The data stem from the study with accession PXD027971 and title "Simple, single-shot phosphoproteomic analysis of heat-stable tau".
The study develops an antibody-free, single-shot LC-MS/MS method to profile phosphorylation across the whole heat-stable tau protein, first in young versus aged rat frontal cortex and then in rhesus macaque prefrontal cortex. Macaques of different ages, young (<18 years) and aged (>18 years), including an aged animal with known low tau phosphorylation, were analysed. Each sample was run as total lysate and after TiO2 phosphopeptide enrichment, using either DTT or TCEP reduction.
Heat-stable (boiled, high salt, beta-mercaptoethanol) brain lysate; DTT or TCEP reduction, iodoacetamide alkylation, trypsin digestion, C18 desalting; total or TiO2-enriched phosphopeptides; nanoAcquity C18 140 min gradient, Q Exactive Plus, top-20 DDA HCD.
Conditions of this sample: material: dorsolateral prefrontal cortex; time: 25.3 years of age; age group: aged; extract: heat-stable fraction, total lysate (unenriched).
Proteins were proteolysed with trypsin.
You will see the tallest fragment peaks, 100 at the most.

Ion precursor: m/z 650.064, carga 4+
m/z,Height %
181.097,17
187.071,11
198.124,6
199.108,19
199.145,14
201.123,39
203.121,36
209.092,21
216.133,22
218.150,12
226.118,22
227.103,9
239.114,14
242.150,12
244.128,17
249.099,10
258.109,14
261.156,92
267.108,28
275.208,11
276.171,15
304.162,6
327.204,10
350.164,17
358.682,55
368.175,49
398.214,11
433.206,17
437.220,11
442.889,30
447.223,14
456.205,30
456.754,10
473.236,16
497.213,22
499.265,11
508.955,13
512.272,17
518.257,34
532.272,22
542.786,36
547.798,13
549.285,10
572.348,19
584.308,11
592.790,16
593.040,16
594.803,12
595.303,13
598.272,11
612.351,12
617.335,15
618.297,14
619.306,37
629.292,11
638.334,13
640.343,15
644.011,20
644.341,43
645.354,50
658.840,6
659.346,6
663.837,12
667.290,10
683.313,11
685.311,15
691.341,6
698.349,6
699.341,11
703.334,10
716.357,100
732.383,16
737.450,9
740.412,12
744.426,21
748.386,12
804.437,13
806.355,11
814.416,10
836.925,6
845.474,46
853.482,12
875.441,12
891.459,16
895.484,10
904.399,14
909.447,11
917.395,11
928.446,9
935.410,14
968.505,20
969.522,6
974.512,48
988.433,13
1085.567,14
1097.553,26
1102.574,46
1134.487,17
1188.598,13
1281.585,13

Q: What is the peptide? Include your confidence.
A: MVHETSYSAQFKGEASKPTAADNK
Confidence: 99%

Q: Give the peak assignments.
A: y2 (261.156), y4 (447.223), y5 (518.257), y6 (619.306), y7 (716.357), y7^2 (358.682), y12 (1188.598), y12^2 (594.803), y13^2 (658.840), y14^2 (732.383), y17^2 (875.441), b3 (368.175), b4 (497.213), b5 (598.272), b6 (685.311), b8 (935.410), b10 (1134.487), y2-17 (244.128), y7-18 (698.349), y7-17 (699.341), b3-18 (350.164), b6-18 (667.290), b8-18 (917.395), b9-18 (988.433), a2 (203.121), int. GEA (258.109), int. KPT (327.204), int. PTAAD (456.205), y12^2 iso1 (595.303), y13^2 iso1 (659.346)

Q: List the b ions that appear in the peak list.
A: b3, b4, b5, b6, b8 and b10.

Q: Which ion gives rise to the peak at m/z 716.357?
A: m/z 716.357 is labelled y7, which refers to the last 7 residues (PTAADNK), charge 1+.